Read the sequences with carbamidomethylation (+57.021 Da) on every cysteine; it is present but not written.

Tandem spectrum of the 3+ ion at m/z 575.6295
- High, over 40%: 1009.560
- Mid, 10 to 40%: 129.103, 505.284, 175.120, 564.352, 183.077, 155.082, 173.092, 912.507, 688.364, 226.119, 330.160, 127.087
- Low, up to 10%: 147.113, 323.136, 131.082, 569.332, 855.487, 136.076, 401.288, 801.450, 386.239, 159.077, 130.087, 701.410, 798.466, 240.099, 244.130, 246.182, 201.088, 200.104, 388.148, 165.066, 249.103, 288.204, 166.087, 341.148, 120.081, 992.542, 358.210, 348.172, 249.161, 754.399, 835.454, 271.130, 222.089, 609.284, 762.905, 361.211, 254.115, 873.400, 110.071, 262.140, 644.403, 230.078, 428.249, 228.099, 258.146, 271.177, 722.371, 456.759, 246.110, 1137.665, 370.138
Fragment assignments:
y1+	175.120
y2+	288.204
y3+	401.288
y4+	564.352
y5+	701.410
y6+	798.466
y7+	855.487
y7++	428.249
y8+	912.507
y8++	456.759
y9+	1009.560
y9++	505.284
y10+	1137.665
y10++	569.332
y14++	762.905
b2+	201.088
y2-NH3+	271.177
y9-NH3+	992.542
b2-H2O+	183.077
b3-H2O+	240.099
b4-H2O+	341.148
a2+	173.092
int. PG-CO	127.087
int. GT-CO	131.082
int. PG	155.082
int. GT	159.077
int. SGT-H2O	228.099
int. ND	230.078
int. DK	244.130
int. SGT	246.110
int. GTND	388.148
int. PGGPHY	609.284
Imm-H	110.071
Imm-Y	136.076
What it could be:
1. [Acetyl]-ASGTNDKPGGPHYILR | near certain
PTMs: acetylation on the N-terminus; Matched intensity: 66%; Backbone bonds with an ion: 11 of 15; Stretches of unproven order: A1-S2, G3-D6

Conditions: Biological source: Homo sapiens. The sample: clinical group: histologically normal; time: adult; material: liver; extract: SDS-PAGE gel protein fractionation; method: gel fractionation, LTQ Orbitrap Elite; fraction: 10. The sample was digested using trypsin. Tandem mass spectra were obtained by HCD.